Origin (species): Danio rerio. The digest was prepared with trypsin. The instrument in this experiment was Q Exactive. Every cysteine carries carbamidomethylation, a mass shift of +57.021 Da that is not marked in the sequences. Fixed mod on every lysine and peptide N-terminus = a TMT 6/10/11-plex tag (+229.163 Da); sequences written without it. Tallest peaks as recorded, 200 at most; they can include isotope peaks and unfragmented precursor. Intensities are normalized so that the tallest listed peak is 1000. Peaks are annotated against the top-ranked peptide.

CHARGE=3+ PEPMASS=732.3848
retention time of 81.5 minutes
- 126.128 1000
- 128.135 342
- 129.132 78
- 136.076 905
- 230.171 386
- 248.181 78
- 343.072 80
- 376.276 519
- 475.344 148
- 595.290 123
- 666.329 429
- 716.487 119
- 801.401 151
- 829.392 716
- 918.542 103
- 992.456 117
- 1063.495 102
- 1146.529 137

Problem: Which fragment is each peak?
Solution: 376.28 is y(1), 475.34 is y(2), 716.49 is y(4), 918.54 is y(6), 595.29 is b(3), 666.33 is b(4), 829.39 is b(5), 992.46 is b(6), 1063.50 is b(7), 1146.53 is b(8)-H2O, 801.40 is a(5), 136.08 is imm Y, 230.17 is whole tag, 126.13 is reporter ion, 128.14 is reporter ion, 129.13 is reporter ion

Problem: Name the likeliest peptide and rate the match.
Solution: DYSAYYATISDLQVK
Chance of being right: 90%

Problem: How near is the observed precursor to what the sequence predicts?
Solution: The m/z calculates to 732.3927, so the error is -10.8 ppm.